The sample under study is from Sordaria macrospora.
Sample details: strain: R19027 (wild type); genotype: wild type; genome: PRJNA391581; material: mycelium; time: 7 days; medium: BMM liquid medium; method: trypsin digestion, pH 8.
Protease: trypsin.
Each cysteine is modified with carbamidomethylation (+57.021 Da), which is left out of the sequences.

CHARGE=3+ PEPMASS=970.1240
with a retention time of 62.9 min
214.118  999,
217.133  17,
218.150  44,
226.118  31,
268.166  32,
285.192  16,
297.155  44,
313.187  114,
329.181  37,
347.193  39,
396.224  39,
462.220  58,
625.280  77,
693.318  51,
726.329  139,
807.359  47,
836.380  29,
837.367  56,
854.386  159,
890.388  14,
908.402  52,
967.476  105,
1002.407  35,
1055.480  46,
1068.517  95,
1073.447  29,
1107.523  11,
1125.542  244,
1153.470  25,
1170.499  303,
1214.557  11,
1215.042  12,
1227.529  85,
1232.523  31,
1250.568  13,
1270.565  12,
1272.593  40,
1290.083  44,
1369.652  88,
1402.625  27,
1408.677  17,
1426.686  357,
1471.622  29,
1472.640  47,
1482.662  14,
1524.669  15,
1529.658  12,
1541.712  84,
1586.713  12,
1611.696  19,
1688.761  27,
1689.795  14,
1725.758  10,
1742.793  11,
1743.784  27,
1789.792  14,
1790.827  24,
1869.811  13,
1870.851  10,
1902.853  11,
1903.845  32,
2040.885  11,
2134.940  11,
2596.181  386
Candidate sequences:
#1 VNVPAGAVCHNTFDGPFGTIQTYDEAK	99%
Mods: only the fixed ones | Monoisotopic mass: 2907.3498 Da | Error: +0.1 ppm | Explained intensity: 76% | Bond coverage: 18 of 26 | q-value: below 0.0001 | Protein match: FAD-binding PCMH-type domain-containing protein (SMACR_06795, A0A8S8ZPL7) | Position in protein: 126-152 | Taxon: Sordaria macrospora | Neutral mass: 2907.350 Da | Stretches of unproven order: V1-N2, P4-A5, G6-H10, N11-T12, A26-K27
Fragment annotation: 218.150 = y2; 347.193 = y3; 462.220 = y4; 625.280 = y5; 726.329 = y6; 854.386 = y7; 967.476 = y8; 1068.517 = y9; 1125.542 = y10; 1272.593 = y11; 1369.652 = y12; 1426.686 = y13; 1541.712 = y14; 1688.761 = y15; 1903.845 = y17; 1214.557 = y22(2+); 2596.181 = y24; 214.118 = b2; 313.187 = b3; 1482.662 = b14; 329.181 = y3-H2O; 836.380 = y7-H2O; 837.367 = y7-NH3; 1107.523 = y10-H2O; 1408.677 = y13-H2O; 1524.669 = y14-NH3; 1290.083 = y24-NH3(2+); 285.192 = a3; 226.118 = internal PAG; 268.166 = internal VPA; 297.155 = internal PAGA; 396.224 = internal PAGAV